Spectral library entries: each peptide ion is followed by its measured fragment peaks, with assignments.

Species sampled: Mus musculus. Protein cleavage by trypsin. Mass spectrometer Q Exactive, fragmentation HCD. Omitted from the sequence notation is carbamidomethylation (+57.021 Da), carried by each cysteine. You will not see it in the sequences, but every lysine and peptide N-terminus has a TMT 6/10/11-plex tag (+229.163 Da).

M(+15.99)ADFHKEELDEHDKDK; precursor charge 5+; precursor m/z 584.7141
102.092,"70"
110.072,"719" (imm H)
120.081,"93" (imm F)
158.118,"54"
176.160,"62"
184.170,"128"
188.160,"63"
202.108,"63"
221.104,"82"
230.170,"999" (cleaved tag)
248.166,"50"
249.098,"99"
257.140,"50"
268.109,"60"
284.186,"180"
285.135,"152"
313.244,"70"
321.700,"105"
364.125,"53"
367.554,"149" (y5³⁺)
376.276,"451" (y1)
377.208,"67" (b1)
380.242,"95"
380.891,"74"
384.244,"55" (b2-CH4SO)
385.270,"54"
404.565,"89"
410.206,"50"
423.905,"80"
424.784,"470" (y3²⁺)
450.744,"85"
466.919,"100"
473.294,"101" (y2-H2O)
482.298,"418" (y4²⁺)
487.308,"55"
491.303,"120" (y2)
499.272,"874" (b3-CH4SO)
542.957,"66"
549.975,"63"
550.827,"197" (y5²⁺)
553.557,"70"
563.271,"187" (b3)
572.115,"125"
572.314,"140"
572.513,"53"
590.074,"66"
590.325,"75"
590.575,"78"
606.343,"91" (y6-H2O²⁺)
615.349,"187" (y6²⁺)
646.340,"190" (b4-CH4SO)
672.863,"158" (y7²⁺)
675.610,"49"
691.437,"59"
691.720,"88" (y11³⁺)
692.054,"134" (y11³⁺+i)
699.874,"66"
729.398,"62" (y8²⁺)
729.906,"76" (y8²⁺+i)
797.950,"56"
813.930,"131"
814.433,"158"
844.464,"59"
849.941,"54" (y10-NH3²⁺)
Certainty: very high

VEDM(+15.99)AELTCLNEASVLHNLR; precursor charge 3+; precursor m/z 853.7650
102.056,"290" (imm E)
110.072,"337" (imm H)
119.082,"166"
133.043,"351" (imm C(cam))
175.119,"401" (y1)
197.129,"181" (internal LT-H2O)
201.087,"241" (internal AE)
215.139,"120" (internal LT)
226.082,"141" (internal NE-H2O)
228.135,"106" (internal LN)
230.171,"603" (cleaved tag)
244.093,"190" (internal NE)
246.127,"234" (internal CL-CO)
251.150,"158" (internal LH)
252.109,"181" (internal HN)
262.086,"153" (internal TC)
266.150,"100"
270.156,"124" (y4²⁺)
274.122,"100" (internal CL)
288.203,"181" (y2)
301.244,"148" (a1)
308.161,"95"
328.677,"94"
329.239,"264" (b1)
351.671,"113"
358.229,"231"
360.676,"568"
365.194,"138" (internal LHN)
376.276,"274"
385.219,"136" (y3-NH3)
396.194,"148"
402.247,"318" (y3)
419.711,"126"
428.717,"330"
457.298,"155"
458.281,"223" (b2)
460.716,"206"
489.360,"113"
522.280,"105" (y4-NH3)
539.306,"675" (y4)
559.278,"96"
567.784,"160"
573.309,"940" (b3)
652.390,"559" (y5)
656.346,"243" (b4-CH4SO)
671.393,"175"
720.344,"627" (b4)
727.384,"276" (b5-CH4SO)
751.458,"200" (y6)
791.382,"522" (b5)
828.431,"138"
838.490,"605" (y7)
856.426,"684" (b6-CH4SO)
909.527,"538" (y8)
920.425,"999" (b6)
969.510,"176" (b7-CH4SO)
1033.509,"182" (b7)
1038.574,"245" (y9)
1052.548,"100"
1116.545,"107" (b8-H2O)
1121.570,"93"
1135.583,"109" (y10-NH3)
1152.614,"293" (y10)
1265.697,"100" (y11)
Certainty: very high